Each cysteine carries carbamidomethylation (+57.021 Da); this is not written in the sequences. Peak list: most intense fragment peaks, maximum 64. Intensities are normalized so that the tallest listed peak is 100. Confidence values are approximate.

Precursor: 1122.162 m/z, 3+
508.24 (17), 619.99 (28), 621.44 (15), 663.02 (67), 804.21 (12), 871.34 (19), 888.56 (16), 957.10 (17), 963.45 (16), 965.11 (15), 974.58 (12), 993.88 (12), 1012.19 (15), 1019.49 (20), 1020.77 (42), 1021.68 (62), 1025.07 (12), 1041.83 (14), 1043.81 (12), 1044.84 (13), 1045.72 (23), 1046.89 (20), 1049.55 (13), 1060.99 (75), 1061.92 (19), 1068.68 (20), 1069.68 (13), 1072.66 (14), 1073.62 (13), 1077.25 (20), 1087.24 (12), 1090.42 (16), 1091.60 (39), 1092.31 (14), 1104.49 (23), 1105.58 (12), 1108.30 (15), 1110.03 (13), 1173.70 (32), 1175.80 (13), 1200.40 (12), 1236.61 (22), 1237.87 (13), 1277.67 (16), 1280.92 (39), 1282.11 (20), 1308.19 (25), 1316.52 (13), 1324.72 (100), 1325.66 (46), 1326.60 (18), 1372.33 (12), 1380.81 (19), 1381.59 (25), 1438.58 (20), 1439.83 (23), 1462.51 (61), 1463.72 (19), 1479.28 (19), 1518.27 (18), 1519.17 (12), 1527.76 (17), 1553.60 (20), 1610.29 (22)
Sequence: LAKEYEATLEECCAKD(+14.02)DPHACYSTVFDK
Match confidence: 0.20
Lower-ranked matches: LAKEYEATLEECCAK(+14.02)DDPHACYSTVFDK (0.10)
Positional isomers that this scan does not fully resolve.
Assigned peaks (top candidate): 508.24 (y4), 663.02 (y11^2), 888.56 (b8-H2O), 963.45 (b16^2), 1019.49 (y8), 1020.77 (b17^2), 1044.84 (y17^2), 1090.42 (y9), 1173.70 (y19^2 or b20^2), 1277.67 (b11), 1280.92 (y21^2), 1316.52 (y22^2), 1324.72 (y11), 1325.66 (y11 M+1), 1380.81 (y23^2), 1439.83 (y12), 1462.51 (y24^2)

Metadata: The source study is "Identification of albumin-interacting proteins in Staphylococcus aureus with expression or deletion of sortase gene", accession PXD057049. The specimen is from Staphylococcus aureus. Recorded for this sample: genotype: srtA deletion; treatment: albumin bait; extract: albumin pull-down. Proteolysis: trypsin. Spectra were acquired by CID fragmentation; the instrument was LTQ Orbitrap Elite. Fragment tolerance: 0.5 m/z.